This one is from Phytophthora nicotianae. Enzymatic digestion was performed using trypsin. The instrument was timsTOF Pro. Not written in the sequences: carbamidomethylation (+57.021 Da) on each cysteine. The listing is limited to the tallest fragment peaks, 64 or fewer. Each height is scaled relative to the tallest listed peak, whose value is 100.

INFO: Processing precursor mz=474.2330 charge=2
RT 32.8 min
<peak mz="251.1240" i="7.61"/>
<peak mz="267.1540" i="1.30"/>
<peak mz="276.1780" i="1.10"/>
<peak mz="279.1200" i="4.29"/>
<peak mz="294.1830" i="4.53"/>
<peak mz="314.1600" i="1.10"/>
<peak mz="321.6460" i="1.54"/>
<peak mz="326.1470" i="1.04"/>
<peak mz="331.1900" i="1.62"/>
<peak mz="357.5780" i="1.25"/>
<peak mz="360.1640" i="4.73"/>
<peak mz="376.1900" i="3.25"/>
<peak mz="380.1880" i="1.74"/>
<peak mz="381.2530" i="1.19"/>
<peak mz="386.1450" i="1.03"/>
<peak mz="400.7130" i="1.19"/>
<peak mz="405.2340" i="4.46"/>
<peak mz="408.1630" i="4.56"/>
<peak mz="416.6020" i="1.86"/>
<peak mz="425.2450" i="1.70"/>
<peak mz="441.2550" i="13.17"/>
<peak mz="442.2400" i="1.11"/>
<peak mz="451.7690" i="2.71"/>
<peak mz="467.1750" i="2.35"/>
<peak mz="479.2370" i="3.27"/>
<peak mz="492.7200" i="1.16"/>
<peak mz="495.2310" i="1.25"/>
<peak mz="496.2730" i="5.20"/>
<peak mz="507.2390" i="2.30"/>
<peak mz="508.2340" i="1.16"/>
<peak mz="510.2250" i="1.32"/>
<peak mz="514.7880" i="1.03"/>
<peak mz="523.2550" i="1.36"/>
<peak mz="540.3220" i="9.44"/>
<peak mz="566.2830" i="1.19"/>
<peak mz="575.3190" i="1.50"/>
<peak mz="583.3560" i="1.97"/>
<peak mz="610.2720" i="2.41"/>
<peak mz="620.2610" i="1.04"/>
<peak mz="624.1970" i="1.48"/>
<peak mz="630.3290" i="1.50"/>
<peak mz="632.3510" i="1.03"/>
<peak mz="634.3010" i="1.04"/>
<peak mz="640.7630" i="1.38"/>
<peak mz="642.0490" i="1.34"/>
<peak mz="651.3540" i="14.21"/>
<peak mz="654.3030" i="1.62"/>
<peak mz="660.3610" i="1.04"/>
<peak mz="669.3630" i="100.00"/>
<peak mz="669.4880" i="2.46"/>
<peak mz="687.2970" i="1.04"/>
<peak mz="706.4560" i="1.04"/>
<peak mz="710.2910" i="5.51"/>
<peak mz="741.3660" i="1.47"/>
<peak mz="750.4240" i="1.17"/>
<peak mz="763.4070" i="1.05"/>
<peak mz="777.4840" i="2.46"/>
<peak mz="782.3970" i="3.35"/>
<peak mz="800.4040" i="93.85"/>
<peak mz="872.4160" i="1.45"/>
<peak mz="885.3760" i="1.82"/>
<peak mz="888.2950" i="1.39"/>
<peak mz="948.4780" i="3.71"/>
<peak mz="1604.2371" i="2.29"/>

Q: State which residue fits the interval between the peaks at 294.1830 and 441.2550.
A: Gap of 147.0720 observed, consistent with residue mass 147.0684 for phenylalanine (F).

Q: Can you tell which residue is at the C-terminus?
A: K (lysine).

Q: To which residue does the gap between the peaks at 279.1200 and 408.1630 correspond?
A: A gap of 129.0430 fits glutamate (E), residue mass 129.0426.

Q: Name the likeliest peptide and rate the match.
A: FMEVFFK
Probability: 90%

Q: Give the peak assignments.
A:
* 251.1240 = a2
* 279.1200 = b2
* 294.1830 = y2
* 360.1640 = MEV internal
* 376.1900 = EVF internal
* 400.7130 = y6++
* 408.1630 = b3
* 441.2550 = y3
* 479.2370 = a4
* 507.2390 = b4
* 540.3220 = y4
* 651.3540 = y5-H2O
* 654.3030 = b5
* 669.3630 = y5
* 782.3970 = y6-H2O
* 800.4040 = y6

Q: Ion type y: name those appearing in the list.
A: y2, y3, y4, y5 and y6.

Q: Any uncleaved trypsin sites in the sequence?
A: None present.